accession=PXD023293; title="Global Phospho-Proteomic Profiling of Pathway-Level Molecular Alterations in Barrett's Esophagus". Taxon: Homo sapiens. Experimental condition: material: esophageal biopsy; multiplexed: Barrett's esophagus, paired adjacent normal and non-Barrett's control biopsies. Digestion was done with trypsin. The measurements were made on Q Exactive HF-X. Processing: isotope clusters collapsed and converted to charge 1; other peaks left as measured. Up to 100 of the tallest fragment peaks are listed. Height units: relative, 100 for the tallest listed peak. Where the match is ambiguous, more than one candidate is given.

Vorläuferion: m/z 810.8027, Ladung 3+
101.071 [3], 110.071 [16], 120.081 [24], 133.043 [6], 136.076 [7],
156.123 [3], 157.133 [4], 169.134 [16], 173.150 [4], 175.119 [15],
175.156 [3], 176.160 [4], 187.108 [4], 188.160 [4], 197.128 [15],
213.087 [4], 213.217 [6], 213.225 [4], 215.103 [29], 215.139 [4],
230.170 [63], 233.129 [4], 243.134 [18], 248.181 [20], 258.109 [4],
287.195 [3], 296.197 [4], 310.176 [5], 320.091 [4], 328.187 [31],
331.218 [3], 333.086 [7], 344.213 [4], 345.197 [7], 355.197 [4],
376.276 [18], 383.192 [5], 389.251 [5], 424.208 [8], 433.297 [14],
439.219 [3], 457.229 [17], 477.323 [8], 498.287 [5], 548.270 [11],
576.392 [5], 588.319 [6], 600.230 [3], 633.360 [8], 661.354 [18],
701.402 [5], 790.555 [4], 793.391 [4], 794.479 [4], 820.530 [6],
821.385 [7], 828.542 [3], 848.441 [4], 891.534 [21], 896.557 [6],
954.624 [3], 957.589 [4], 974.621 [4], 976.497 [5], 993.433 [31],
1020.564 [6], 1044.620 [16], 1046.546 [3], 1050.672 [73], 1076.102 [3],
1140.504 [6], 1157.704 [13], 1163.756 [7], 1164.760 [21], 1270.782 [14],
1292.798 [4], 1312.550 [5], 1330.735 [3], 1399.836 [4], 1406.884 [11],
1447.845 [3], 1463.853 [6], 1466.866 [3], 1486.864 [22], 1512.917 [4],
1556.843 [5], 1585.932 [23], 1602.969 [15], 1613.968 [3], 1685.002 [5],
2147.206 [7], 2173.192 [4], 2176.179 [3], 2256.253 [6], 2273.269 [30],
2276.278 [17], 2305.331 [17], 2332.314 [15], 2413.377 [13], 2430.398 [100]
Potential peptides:
  [TMT6plex]-NITLK[TMT6plex]ENLQTLGTEIER [90%]
Modified residues: a TMT 6/10/11-plex tag on the N-terminus and a TMT 6/10/11-plex tag on K5
Chemical formula: C100[13C]8H186N26[15N]2O34
Monoisotopic mass: 2429.3895 Da
Mass error: -1.3 ppm
Protein match: Coiled-coil domain-containing protein 186 (CCDC186, Q7Z3E2)
Position in protein: 867-883
Taxon: Homo sapiens
Stretches of unproven order: I2-L8, L11-E16
Fragment annotation:
y1 +R 175.12
y9 1046.55
b1 +[TMT6plex]-N 344.21
b9 1512.92
b10 +T 1613.97
p 2430.40
immonium Q 101.07
whole tag 230.17